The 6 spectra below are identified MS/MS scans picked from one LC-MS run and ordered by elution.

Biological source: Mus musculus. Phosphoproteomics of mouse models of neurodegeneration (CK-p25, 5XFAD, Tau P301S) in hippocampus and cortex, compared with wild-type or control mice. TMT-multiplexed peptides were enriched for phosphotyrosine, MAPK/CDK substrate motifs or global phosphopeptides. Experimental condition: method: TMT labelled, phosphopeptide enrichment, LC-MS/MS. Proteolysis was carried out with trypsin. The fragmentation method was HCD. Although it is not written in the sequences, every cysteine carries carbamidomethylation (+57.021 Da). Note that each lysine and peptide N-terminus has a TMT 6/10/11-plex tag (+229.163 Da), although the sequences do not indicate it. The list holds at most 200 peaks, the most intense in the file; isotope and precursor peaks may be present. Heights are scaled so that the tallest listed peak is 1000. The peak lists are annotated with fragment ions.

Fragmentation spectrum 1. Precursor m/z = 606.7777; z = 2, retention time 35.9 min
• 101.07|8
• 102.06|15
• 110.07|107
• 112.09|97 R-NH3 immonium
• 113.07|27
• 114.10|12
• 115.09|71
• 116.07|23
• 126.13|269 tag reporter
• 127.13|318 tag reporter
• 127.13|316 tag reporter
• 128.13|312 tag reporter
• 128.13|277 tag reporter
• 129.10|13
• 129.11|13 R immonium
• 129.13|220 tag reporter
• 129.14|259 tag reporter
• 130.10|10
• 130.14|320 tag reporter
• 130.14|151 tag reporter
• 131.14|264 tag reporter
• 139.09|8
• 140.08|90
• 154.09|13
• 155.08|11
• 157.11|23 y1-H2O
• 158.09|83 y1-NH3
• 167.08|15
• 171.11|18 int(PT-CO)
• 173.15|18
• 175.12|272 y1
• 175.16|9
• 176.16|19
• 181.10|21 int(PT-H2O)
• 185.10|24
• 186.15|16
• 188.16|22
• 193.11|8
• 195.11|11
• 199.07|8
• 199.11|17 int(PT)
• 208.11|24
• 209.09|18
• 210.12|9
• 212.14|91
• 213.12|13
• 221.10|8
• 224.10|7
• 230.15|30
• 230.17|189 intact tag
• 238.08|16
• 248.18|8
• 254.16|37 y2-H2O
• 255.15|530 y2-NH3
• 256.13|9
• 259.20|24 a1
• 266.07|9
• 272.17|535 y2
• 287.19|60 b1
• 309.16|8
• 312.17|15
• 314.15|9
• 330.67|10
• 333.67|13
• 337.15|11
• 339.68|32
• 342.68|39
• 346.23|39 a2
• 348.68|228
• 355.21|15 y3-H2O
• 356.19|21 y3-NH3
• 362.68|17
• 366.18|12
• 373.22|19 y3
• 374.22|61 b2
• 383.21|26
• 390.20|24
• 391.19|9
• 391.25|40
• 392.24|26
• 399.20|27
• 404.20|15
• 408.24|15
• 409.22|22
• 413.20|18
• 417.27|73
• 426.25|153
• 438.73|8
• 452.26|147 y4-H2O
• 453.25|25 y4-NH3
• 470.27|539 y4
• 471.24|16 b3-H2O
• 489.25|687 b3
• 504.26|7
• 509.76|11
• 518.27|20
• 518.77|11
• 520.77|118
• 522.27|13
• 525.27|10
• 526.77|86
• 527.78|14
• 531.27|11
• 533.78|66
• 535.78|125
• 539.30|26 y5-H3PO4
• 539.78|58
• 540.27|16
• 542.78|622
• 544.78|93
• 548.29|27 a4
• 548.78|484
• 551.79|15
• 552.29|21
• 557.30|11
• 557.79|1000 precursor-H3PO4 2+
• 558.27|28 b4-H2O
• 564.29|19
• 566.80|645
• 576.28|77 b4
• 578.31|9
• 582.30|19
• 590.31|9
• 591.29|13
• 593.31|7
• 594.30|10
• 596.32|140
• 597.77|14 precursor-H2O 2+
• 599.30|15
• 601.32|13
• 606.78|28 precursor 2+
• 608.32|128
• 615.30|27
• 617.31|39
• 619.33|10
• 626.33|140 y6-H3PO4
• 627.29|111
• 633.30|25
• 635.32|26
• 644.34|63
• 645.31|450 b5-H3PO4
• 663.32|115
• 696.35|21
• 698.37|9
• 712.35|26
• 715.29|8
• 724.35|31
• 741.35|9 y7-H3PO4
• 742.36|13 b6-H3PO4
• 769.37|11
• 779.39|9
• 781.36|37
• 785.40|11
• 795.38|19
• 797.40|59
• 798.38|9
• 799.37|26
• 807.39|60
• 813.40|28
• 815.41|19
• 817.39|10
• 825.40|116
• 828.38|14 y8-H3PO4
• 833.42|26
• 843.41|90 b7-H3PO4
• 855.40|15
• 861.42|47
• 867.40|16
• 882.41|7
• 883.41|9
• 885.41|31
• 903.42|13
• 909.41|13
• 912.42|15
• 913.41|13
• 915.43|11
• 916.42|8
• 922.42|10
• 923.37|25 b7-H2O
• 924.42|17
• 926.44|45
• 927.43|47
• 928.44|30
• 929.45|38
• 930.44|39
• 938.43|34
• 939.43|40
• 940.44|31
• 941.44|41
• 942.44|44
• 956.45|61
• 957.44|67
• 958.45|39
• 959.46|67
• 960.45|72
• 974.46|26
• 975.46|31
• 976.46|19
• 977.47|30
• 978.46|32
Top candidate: GSDSS(+79.97)PTPR
Assignment confidence: confident, 99%

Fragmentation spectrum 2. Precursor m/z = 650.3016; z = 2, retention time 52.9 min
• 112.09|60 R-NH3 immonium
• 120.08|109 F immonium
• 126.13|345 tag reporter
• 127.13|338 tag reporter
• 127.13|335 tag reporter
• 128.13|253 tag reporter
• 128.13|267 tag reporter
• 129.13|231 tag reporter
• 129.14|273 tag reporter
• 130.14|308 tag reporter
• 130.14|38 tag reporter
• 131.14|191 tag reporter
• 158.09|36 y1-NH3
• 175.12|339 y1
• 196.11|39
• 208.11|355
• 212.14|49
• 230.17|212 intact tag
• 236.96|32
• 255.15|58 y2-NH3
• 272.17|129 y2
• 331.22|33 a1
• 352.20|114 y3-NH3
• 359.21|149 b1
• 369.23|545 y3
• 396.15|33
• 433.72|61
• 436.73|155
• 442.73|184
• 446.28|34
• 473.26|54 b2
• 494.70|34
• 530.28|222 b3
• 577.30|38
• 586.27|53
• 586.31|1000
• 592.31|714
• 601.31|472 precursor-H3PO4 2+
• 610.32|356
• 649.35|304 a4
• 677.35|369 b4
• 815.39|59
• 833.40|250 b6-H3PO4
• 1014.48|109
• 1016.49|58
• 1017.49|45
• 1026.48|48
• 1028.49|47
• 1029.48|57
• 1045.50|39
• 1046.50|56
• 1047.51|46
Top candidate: ENGFSS(+79.97)PPR
Assignment confidence: probable, 95%
Close rivals: ENGFS(+79.97)SPPR (unlikely, 5%)

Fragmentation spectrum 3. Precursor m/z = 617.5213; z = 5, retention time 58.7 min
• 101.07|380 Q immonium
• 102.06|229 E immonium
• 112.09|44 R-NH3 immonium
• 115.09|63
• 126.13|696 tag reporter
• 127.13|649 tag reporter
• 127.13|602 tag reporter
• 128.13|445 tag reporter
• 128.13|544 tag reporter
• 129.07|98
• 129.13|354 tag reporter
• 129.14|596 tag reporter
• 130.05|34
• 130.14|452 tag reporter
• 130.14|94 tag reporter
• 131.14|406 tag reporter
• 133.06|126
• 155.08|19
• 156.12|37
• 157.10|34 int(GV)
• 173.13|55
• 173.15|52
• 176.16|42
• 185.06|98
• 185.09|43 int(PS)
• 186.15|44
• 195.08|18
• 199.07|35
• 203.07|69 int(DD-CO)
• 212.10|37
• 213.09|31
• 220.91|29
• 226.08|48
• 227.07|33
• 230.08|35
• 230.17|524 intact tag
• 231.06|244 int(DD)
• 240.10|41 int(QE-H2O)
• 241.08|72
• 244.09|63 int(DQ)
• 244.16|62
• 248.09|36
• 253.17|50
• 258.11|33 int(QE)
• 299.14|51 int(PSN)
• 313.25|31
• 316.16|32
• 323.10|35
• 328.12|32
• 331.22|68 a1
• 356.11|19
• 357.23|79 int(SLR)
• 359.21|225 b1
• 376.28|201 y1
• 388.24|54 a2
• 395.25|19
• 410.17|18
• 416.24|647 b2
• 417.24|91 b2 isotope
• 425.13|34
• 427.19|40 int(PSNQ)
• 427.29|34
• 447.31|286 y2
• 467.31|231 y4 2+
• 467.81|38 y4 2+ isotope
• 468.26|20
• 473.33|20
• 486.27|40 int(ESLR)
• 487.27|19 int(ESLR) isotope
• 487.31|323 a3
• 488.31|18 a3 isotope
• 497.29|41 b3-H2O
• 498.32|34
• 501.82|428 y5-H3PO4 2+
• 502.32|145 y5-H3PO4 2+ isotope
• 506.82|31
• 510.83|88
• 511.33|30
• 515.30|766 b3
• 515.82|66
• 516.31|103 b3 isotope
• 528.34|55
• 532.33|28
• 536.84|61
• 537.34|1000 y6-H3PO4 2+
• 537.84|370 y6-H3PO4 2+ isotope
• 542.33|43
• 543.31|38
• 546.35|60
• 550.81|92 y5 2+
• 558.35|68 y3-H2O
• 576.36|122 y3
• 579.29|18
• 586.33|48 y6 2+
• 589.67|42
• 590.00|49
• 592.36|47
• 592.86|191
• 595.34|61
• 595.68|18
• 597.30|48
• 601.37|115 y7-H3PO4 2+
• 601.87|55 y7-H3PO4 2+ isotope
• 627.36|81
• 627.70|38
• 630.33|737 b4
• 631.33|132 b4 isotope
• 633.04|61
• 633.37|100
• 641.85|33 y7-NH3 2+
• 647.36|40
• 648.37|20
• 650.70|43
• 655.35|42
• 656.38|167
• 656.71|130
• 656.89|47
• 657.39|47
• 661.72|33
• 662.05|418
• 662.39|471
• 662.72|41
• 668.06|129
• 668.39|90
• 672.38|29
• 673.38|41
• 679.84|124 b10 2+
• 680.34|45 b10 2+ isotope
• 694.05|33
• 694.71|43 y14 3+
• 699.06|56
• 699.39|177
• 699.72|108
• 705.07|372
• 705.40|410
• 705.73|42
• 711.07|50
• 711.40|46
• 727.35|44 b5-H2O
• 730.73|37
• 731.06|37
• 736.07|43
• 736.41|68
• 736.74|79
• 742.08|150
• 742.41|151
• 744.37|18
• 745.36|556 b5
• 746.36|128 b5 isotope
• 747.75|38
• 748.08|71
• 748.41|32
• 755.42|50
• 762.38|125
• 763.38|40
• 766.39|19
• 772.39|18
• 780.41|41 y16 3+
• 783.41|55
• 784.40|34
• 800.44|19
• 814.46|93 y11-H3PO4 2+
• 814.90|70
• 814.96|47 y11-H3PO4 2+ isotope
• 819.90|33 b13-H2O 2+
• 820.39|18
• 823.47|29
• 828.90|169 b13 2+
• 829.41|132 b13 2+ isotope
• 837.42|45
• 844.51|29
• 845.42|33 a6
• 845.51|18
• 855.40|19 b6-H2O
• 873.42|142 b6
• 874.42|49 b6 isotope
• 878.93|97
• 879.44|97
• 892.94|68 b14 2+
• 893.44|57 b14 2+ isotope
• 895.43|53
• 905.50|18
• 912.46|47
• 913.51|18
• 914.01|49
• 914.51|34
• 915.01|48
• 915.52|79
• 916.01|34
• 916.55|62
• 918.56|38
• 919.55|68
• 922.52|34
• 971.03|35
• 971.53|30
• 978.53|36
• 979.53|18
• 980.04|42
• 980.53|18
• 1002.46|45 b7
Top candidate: EGVDDQESLRPSNQQAS(+79.97)KEAK
Assignment confidence: confident, 99%

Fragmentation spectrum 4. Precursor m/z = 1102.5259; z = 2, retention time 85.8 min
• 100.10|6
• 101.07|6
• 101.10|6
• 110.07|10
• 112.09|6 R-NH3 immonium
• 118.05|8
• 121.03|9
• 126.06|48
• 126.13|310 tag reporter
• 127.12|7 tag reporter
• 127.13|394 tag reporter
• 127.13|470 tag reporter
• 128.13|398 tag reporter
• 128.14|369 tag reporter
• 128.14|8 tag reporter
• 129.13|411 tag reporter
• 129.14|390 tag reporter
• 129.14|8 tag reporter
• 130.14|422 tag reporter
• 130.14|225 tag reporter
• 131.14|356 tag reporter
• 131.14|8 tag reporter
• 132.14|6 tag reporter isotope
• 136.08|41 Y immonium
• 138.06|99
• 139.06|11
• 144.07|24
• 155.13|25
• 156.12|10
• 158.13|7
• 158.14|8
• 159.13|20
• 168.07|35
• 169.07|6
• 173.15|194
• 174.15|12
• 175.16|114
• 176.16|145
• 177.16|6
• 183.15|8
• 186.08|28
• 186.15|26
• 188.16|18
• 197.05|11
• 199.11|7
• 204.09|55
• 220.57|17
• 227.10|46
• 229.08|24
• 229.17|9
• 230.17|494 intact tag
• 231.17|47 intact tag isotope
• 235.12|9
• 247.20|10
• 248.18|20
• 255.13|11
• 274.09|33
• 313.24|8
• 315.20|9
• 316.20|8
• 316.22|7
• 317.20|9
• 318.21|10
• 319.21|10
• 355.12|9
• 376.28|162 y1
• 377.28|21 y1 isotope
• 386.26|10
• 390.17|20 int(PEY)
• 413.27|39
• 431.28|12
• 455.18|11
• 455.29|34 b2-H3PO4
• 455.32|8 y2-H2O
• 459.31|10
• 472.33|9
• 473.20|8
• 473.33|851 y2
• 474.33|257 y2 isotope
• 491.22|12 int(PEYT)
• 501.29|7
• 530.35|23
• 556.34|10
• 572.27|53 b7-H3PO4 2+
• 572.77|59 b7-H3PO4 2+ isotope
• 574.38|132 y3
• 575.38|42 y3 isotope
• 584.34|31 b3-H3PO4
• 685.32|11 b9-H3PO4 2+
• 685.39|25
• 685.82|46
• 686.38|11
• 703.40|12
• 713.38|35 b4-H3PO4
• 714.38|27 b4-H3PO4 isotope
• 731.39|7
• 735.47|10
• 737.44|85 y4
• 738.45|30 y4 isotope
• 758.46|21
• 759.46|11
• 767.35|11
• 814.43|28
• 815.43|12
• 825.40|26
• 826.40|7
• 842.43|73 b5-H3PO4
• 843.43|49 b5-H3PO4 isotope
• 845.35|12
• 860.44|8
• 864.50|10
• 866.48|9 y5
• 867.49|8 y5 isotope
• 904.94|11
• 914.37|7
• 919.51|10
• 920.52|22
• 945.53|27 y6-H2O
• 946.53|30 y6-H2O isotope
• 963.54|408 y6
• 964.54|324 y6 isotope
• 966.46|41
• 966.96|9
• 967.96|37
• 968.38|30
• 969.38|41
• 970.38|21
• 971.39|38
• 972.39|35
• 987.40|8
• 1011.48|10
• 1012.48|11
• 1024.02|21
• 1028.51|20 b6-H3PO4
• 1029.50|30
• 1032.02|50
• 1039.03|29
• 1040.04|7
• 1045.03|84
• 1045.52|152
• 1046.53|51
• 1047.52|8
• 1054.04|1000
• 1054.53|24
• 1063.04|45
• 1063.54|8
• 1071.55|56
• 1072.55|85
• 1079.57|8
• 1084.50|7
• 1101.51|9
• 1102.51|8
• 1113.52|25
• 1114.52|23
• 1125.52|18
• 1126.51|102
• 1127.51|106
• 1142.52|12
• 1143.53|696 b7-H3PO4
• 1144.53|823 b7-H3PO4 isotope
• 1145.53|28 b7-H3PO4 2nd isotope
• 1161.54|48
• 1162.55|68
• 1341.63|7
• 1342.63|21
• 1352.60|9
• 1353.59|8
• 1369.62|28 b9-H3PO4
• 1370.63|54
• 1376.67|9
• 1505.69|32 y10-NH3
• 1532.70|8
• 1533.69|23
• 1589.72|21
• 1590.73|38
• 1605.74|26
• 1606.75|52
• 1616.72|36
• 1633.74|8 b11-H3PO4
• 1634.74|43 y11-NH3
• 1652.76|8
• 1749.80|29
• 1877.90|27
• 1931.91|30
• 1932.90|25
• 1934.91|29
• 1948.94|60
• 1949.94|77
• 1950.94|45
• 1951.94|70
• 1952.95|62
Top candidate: S(+79.97)REEEWDPEYTPK
Assignment confidence: confident, 99%

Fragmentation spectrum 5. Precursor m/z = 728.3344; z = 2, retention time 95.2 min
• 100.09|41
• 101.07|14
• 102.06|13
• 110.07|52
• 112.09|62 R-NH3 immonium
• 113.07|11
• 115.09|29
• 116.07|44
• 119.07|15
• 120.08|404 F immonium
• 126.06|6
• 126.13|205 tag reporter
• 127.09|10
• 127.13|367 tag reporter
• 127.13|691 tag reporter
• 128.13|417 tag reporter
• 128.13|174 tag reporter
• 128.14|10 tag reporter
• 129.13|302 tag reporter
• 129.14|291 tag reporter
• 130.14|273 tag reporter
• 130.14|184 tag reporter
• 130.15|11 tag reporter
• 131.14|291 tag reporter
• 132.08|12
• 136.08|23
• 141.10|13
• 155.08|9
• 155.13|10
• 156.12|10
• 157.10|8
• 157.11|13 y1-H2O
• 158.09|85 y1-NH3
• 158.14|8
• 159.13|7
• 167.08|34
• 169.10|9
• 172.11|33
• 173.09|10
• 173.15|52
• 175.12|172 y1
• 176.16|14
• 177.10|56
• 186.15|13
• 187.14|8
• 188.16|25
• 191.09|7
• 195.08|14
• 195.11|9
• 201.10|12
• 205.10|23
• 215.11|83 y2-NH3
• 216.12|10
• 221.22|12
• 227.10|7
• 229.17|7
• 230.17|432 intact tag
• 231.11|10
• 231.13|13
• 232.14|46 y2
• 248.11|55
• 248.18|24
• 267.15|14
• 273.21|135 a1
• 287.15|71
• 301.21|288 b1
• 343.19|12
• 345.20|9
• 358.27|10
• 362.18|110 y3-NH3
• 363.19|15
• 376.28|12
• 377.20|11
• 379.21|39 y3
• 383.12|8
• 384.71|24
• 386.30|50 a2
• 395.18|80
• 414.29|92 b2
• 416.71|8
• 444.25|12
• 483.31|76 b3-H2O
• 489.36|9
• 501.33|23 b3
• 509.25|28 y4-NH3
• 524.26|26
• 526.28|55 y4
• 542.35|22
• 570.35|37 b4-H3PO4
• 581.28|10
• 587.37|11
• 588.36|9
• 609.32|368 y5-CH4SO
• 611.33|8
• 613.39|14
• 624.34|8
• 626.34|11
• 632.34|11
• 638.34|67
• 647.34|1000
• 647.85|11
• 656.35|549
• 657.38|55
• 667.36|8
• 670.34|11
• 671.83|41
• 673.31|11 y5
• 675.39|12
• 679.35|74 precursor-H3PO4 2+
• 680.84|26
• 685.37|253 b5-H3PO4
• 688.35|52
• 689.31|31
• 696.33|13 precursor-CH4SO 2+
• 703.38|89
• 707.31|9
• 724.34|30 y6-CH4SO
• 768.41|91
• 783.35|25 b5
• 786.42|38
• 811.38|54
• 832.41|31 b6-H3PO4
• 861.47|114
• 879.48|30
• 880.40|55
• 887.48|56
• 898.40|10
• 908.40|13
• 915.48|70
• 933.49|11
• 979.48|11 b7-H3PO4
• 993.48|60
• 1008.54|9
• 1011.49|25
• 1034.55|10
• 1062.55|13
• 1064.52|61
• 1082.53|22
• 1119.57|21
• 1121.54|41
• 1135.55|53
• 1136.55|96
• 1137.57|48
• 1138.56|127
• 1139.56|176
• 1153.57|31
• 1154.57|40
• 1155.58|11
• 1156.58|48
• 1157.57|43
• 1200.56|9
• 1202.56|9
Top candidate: AISS(+79.97)DM(+15.99)FFGR
Assignment confidence: probable, 85%
Close rivals: AIS(+79.97)SDM(+15.99)FFGR (unlikely, 10%)

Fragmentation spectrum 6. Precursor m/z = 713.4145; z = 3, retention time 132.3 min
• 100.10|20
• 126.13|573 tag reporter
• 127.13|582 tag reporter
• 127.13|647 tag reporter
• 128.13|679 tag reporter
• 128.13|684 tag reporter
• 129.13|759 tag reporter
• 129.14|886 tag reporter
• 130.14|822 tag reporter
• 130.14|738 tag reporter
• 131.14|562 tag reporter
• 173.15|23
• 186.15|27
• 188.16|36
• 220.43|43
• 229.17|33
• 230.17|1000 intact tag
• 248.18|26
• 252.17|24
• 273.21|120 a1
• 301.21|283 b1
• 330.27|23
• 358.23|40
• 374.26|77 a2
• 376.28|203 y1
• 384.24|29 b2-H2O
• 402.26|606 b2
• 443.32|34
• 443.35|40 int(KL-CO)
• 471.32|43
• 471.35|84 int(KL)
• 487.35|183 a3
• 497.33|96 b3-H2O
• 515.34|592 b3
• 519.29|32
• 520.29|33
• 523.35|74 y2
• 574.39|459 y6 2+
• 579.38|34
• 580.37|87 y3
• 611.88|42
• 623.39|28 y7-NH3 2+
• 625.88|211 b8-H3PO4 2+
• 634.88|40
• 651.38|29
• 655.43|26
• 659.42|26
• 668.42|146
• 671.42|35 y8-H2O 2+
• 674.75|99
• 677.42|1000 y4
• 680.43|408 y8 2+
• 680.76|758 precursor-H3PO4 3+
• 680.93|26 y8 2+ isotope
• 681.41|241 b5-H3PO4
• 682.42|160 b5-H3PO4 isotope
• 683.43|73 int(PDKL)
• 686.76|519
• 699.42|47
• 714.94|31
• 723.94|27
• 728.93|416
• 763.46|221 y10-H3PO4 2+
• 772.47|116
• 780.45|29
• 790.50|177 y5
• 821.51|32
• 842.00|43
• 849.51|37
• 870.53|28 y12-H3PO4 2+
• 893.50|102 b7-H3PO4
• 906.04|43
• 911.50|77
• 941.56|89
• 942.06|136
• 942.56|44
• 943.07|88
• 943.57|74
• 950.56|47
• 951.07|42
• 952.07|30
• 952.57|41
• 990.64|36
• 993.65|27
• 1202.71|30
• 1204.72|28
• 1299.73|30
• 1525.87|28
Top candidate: ATLPS(+79.97)PDKLPGFK
Assignment confidence: confident, 99%